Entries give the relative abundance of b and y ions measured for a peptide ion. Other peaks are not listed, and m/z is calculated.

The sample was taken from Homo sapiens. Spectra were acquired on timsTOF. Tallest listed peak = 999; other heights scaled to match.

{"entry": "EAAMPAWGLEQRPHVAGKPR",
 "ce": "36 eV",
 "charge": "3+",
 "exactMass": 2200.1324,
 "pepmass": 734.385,
 "mz": [851.4684, 509.3069, 899.9948, 815.9499, 403.1646, 573.3362, 722.9102, 272.1241, 965.5151, 1001.0336],
 "intensity": [999, 934, 905, 881, 535, 511, 500, 464, 452, 88],
 "ann": ["y(15) 2+", "y(9) 2+", "y(16) 2+", "y(14) 2+", "b(4)", "y(10) 2+", "y(13) 2+", "b(3)", "y(17) 2+", "y(18) 2+"]}

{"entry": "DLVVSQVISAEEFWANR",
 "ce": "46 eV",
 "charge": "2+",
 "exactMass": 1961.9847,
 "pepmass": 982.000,
 "mz": [427.2551, 642.3457, 822.3893, 514.2871, 360.1990, 1109.5011, 1321.6536, 546.2783, 741.4141, 328.1867, 854.4982, 1222.5851],
 "intensity": [999, 816, 733, 678, 660, 586, 495, 477, 467, 449, 431, 247],
 "ann": ["b(4)", "b(6)", "y(6)", "b(5)", "y(3)", "y(9)", "y(11)", "y(4)", "b(7)", "b(3)", "b(8)", "y(10)"]}

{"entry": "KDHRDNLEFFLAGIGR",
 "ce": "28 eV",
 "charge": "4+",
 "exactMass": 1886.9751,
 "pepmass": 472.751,
 "mz": [578.2807, 504.7465, 880.4474, 586.3671, 402.2459, 473.2831, 1155.5542, 651.8149],
 "intensity": [999, 765, 612, 548, 427, 370, 282, 201],
 "ann": ["b(9) 2+", "b(8) 2+", "y(15) 2+", "y(6)", "y(4)", "y(5)", "b(9)", "b(10) 2+"]}

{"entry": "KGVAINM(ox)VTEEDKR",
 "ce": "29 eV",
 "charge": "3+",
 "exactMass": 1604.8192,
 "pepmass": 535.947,
 "mz": [676.3260, 469.3133, 530.2788, 876.4421, 730.3916, 583.3562, 418.2408, 547.2834, 512.2424, 777.3737, 829.4600, 303.2139],
 "intensity": [999, 829, 737, 708, 638, 482, 397, 347, 319, 305, 283, 64],
 "ann": ["y(5)", "b(5)", "b(10) 2+", "y(7)", "b(7)", "b(6)", "y(3)", "y(4)", "y(8) 2+", "y(6)", "b(8)", "y(2)"]}

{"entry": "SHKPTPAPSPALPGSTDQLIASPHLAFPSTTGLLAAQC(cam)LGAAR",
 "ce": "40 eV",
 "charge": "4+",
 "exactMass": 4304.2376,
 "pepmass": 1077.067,
 "mz": [1076.5702, 459.2347, 317.1932, 846.4250, 1077.5631, 246.1561, 324.6768, 1155.6047, 1030.5463, 1281.6949, 719.3835, 374.2146, 647.3293, 1000.5211, 600.8295, 917.4622, 775.3879, 1143.6302, 1586.8319, 487.2987, 1034.0471, 1184.6422, 821.4152],
 "intensity": [999, 953, 906, 851, 759, 731, 731, 694, 684, 684, 629, 611, 601, 509, 481, 444, 435, 370, 370, 231, 130, 92, 83],
 "ann": ["y(21) 2+", "y(9) 2+", "y(3)", "y(8)", "b(22) 2+", "y(2)", "b(6) 2+", "y(23) 2+", "y(10)", "b(13)", "b(7)", "y(4)", "y(6)", "b(10)", "y(12) 2+", "y(9)", "y(7)", "y(11)", "y(16)", "y(5)", "b(21) 2+", "b(12)", "b(17) 2+"]}

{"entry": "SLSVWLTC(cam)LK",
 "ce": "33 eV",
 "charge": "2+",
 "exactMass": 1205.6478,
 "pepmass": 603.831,
 "mz": [820.4386, 919.5070, 634.3593, 260.1969, 521.2752, 420.2275, 1006.5390, 573.3031],
 "intensity": [999, 885, 820, 560, 536, 528, 471, 439],
 "ann": ["y(6)", "y(7)", "y(5)", "y(2)", "y(4)", "y(3)", "y(8)", "b(5)"]}

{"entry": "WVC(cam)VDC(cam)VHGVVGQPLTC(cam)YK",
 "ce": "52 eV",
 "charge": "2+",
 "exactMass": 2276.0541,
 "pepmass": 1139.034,
 "mz": [781.3913, 919.3801, 446.1856, 545.2541, 1221.6296, 1496.6774, 571.2545, 684.3385, 1065.5398, 966.4713, 1212.5288],
 "intensity": [999, 999, 986, 885, 835, 746, 582, 531, 468, 417, 278],
 "ann": ["y(6)", "b(7)", "b(3)", "b(4)", "y(11)", "b(13)", "y(4)", "y(5)", "y(9)", "y(8)", "b(10)"]}

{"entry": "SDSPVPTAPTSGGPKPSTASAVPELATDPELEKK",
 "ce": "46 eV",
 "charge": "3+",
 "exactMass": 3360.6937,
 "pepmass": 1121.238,
 "mz": [685.3641, 486.2195, 734.8983, 755.3570, 858.4567, 1030.5415, 1369.7209, 1040.4895],
 "intensity": [999, 625, 552, 455, 260, 260, 195, 81],
 "ann": ["y(12) 2+", "b(5)", "y(13) 2+", "b(8)", "y(7)", "y(9)", "y(12)", "b(11)"]}

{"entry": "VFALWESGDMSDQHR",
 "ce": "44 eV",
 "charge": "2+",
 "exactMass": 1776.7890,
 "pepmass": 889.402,
 "mz": [617.3446, 642.2954, 890.4407, 318.1812, 247.1441, 555.2634, 312.1779, 440.2365, 1161.4590, 1347.5382, 1032.4164, 945.3843, 746.3872, 1460.6223, 888.3629, 773.3359, 431.2653],
 "intensity": [999, 967, 879, 711, 655, 551, 519, 503, 488, 464, 440, 256, 240, 176, 168, 152, 144],
 "ann": ["b(5)", "y(5)", "b(8)", "b(3)", "b(2)", "y(4)", "y(2)", "y(3)", "y(10)", "y(11)", "y(9)", "y(8)", "b(6)", "y(12)", "y(7)", "y(6)", "b(4)"]}

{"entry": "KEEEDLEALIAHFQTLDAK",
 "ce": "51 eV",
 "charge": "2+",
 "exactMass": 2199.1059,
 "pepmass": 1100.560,
 "mz": [959.4945, 446.2609, 675.3672, 1143.6157, 1057.5048, 1030.5316, 822.4356],
 "intensity": [999, 627, 627, 319, 308, 202, 96],
 "ann": ["y(8)", "y(4)", "y(6)", "y(10)", "b(9)", "y(9)", "y(7)"]}

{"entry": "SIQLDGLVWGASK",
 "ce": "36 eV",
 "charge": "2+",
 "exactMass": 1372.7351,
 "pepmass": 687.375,
 "mz": [548.2827, 647.3511, 932.4836, 1045.5676, 362.2034, 817.4567, 329.1819, 727.3985, 1173.6262, 305.1819, 760.4352, 234.1448, 826.4669, 614.3144, 557.2930, 442.2660, 1140.6047, 1012.5462, 1069.5676],
 "intensity": [999, 703, 649, 531, 443, 443, 363, 163, 147, 109, 100, 90, 87, 84, 78, 75, 67, 58, 50],
 "ann": ["y(5)", "y(6)", "y(9)", "y(10)", "y(4)", "y(8)", "b(3)", "b(7)", "y(11)", "y(3)", "y(7)", "y(2)", "b(8)", "b(6)", "b(5)", "b(4)", "b(11)", "b(9)", "b(10)"]}

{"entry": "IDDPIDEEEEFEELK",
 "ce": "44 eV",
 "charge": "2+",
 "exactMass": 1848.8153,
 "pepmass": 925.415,
 "mz": [518.2820, 794.3931, 344.1452, 260.1969, 389.2395, 665.3505, 923.4357, 441.1980, 1181.5209, 1052.4783, 798.3516, 554.2820, 1296.5477, 1409.6318],
 "intensity": [999, 691, 617, 480, 457, 325, 268, 257, 257, 240, 194, 57, 57, 57],
 "ann": ["y(4)", "y(6)", "b(3)", "y(2)", "y(3)", "y(5)", "y(7)", "b(4)", "y(9)", "y(8)", "b(7)", "b(5)", "y(10)", "y(11)"]}

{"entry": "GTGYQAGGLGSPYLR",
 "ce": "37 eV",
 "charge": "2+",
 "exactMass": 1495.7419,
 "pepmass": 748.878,
 "mz": [949.4374, 919.4996, 692.3726, 578.2569, 507.2198, 635.3511, 805.3839, 990.5367, 379.1612, 548.3191, 1118.5953, 805.4567, 692.2998, 635.2784, 862.4781],
 "intensity": [999, 885, 828, 771, 742, 742, 733, 666, 638, 561, 552, 514, 476, 419, 361],
 "ann": ["b(11)", "y(9)", "y(6)", "b(6)", "b(5)", "y(5)", "b(9)", "y(10)", "b(4)", "y(4)", "y(11)", "y(7)", "b(8)", "b(7)", "y(8)"]}

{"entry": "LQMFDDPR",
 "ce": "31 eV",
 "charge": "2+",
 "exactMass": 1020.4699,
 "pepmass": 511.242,
 "mz": [272.1717, 649.2940, 780.3345, 242.1499, 502.2256, 908.3931, 750.3127],
 "intensity": [999, 599, 421, 280, 233, 193, 134],
 "ann": ["y(2)", "y(5)", "y(6)", "b(2)", "y(4)", "y(7)", "b(6)"]}